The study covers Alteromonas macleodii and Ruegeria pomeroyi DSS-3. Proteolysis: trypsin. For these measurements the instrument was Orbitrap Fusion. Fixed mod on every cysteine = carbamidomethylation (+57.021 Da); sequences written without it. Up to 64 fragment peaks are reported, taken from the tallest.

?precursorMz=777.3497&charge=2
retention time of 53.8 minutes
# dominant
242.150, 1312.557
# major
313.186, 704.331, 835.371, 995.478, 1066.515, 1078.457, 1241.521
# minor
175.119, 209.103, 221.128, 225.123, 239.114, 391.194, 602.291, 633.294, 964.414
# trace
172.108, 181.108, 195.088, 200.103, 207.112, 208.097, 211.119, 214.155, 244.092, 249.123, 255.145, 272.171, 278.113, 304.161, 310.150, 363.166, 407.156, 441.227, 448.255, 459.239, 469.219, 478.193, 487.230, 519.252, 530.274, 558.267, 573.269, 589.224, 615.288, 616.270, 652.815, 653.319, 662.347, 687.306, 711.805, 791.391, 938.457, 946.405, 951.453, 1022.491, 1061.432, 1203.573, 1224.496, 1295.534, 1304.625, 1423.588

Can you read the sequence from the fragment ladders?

Neutral precursor mass: 1552.685 Da, from m/z 777.3497 at charge 2+.

The y-ion series, read from the C-terminus, with a start of 19.018 (water plus a proton):
y1 175.119: +156.101 = R
y2 304.161: +129.042 = E
y3 391.194: +87.033 = S
y4 519.252: +128.058 = Q
y5 633.294: +114.042 = N
y6 704.331: +71.037 = A
y7 835.371: +131.040 = M
y8 964.414: +129.043 = E
y9 1078.457: +114.043 = N
y10 1241.521: +163.064 = Y
y11 1312.557: +71.036 = A
Remainder from the last y ion to MH+: 241.14 = possibly L/I + Q (order not shown)

Reading from the N-terminal end, the b series starts at a proton (1.007):
b2 242.150: +241.143 = possibly L/I + Q (order not shown)
b3 313.186: +71.036 = A

Combined: [gap 241.143]AYNEMANQSER. These steps give only the mass of each gap.

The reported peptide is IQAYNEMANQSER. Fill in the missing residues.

The gap of 241.143 is IQ, calculated 241.143.
Total: 1552.694 Da calculated, 1552.685 Da from the precursor.

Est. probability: 90%
Annotated peaks: 172.108 = internal QA-28; 175.119 = y(1); 200.103 = internal QA; 214.155 = a(2); 225.123 = b(2)-17; 242.150 = b(2); 244.092 = internal NE; 278.113 = internal YN; 304.161 = y(2); 313.186 = b(3); 363.166 = internal QAY; 391.194 = y(3); 407.156 = internal YNE; 478.193 = internal AYNE; 519.252 = y(4); 573.269 = b(5)-17; 615.288 = y(5)-18; 616.270 = y(5)-17; 633.294 = y(5); 687.306 = y(6)-17; 704.331 = y(6); 711.805 = y(12)-18^2; 835.371 = y(7); 946.405 = y(8)-18; 964.414 = y(8); 1061.432 = y(9)-17; 1078.457 = y(9); 1224.496 = y(10)-17; 1241.521 = y(10); 1295.534 = y(11)-17; 1312.557 = y(11); 1423.588 = y(12)-17
Probable second peptide in the scan: TFTHAGFETTSTPR, charge 2, m/z 776.87; its peaks: 249.123 = b(2); 272.171 = y(2); 487.230 = b(4); 558.267 = b(5); 662.347 = y(6); 791.391 = y(7); 938.457 = y(8); 995.478 = y(9); 1066.515 = y(10); 1203.573 = y(11); 1304.625 = y(12)